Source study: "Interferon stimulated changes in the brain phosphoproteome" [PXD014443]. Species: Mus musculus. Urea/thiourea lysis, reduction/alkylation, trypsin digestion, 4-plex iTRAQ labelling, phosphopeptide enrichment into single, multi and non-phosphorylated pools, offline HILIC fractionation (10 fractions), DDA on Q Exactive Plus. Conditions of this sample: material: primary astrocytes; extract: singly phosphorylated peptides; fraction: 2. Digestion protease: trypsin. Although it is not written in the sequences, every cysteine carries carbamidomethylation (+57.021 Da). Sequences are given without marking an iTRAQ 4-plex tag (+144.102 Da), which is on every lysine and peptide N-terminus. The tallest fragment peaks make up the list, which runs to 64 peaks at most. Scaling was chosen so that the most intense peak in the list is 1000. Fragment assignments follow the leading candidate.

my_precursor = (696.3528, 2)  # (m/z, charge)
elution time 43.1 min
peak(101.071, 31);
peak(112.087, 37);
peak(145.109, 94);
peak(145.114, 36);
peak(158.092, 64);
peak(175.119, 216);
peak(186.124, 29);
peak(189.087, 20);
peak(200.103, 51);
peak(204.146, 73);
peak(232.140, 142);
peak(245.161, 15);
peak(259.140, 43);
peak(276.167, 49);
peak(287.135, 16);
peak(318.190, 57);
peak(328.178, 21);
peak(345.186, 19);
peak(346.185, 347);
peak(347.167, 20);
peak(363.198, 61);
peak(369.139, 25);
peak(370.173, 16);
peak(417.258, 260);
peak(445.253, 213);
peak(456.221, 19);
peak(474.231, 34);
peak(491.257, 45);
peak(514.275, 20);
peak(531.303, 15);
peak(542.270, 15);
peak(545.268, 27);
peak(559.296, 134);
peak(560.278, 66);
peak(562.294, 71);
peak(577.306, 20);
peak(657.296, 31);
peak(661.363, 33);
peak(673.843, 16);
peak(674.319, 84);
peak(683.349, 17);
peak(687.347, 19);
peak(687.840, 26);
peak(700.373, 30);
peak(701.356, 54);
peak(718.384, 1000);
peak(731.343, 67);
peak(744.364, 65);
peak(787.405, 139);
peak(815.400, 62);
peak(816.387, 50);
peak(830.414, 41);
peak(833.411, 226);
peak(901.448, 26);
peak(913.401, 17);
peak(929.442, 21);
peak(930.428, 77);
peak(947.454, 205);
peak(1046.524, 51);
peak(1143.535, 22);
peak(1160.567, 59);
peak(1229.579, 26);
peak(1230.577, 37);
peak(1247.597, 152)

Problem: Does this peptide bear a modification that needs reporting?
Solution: No, nothing to report.

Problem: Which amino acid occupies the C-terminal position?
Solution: R, that is, arginine.

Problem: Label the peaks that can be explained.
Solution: y1 +R 175.119; y2 +T 276.167; y3 +S 363.198; y4 +Q 491.257; y5 +A 562.294; y6 +V 661.363; y7 +G 718.384; y8 +D 833.411; y9 +N 947.454; y9^2 474.231; y10 +V 1046.524; y11 +N 1160.567; b1 +S 232.140; b2 +N 346.185; b3 +V 445.253; b4 +N 559.296; b5 +D 674.319; b6 +G 731.343; b7 +V 830.414; b8 +A 901.448; y1-NH3 158.092; y2-NH3 259.140; y3-H2O 345.186; y5-NH3 545.268; y7-H2O 700.373; y7-NH3 701.356; y8-H2O 815.400; y8-NH3 816.387; y9-H2O 929.442; y9-NH3 930.428; y11-NH3 1143.535; b2-H2O 328.178; b4-NH3 542.270; b5-NH3 657.296; a1 204.146; a2 318.190; a3 417.258; a4 531.303; precursor-H2O^2 687.347; precursor-NH3^2 687.840; int(ST) 189.087; int(AQ) 200.103; int(AQS) 287.135; imm. Q 101.071; imm. R-NH3 112.087; whole tag 145.109

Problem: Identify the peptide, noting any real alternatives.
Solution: SNVNDGVAQSTR
Assignment confidence: 99%

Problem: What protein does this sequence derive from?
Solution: Triosephosphate isomerase (Tpi1, P17751), residues 195 to 206.

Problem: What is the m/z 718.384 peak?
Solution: The m/z 718.384 peak is y7, meaning the last 7 residues (GVAQSTR), charge 1+.

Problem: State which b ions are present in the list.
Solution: b1, b2, b3, b4, b5, b6, b7 and b8.

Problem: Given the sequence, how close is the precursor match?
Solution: The calculated value is m/z 696.3534, and the resulting error is -0.9 ppm.